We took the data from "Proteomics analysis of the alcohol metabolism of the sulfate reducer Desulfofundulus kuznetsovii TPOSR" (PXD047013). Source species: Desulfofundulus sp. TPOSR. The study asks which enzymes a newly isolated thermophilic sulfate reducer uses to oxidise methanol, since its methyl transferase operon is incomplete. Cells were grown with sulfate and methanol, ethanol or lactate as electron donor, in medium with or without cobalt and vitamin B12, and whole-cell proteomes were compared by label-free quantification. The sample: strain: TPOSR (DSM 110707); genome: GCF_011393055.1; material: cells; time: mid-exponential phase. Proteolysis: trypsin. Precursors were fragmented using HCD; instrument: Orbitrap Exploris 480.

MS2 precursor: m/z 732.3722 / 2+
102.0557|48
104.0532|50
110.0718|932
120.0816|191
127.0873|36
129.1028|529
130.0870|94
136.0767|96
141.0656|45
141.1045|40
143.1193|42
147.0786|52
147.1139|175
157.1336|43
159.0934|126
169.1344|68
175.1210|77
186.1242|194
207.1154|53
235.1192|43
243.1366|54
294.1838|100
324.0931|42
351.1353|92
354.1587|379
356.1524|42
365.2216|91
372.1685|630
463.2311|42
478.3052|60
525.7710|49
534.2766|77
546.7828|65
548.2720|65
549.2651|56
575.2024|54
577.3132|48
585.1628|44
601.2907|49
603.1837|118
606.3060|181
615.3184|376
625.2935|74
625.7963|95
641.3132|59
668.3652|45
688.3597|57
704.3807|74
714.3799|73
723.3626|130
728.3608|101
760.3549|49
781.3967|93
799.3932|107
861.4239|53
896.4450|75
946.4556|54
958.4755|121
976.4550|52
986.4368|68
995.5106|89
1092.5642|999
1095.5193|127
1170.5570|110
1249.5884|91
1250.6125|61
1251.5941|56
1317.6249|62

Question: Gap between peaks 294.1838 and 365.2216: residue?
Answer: Taking the difference yields 71.0378, in agreement with alanine (A), residue mass 71.0371.

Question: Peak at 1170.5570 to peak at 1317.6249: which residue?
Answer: Difference 147.0679, in line with phenylalanine (F) (residue mass 147.0684).

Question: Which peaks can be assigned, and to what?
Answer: y1 +K at 147.1139 | y2 +F at 294.1838 | y3 +A at 365.2216 | y4 +L at 478.3052 | y8 at 896.4450 | y9 +V at 995.5106 | y10 +P at 1092.5642 | y10++ at 546.7828 | y11++ +H at 615.3184 | b3 +SFH at 372.1685 | b9 at 986.4368 | b11 +LA at 1170.5570 | b12 +F at 1317.6249 | y1-H2O at 129.1028 | y1-NH3 at 130.0870 | y11-H2O++ at 606.3060 | b3-H2O at 354.1587 | a2 at 207.1154 | parent-H2O++ at 723.3626 | HP internal at 235.1192 | EL internal at 243.1366 | immonium E at 102.0557 | immonium H at 110.0718 | immonium F at 120.0816

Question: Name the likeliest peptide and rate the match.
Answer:
* SFHPVDSSELAFK (0.90)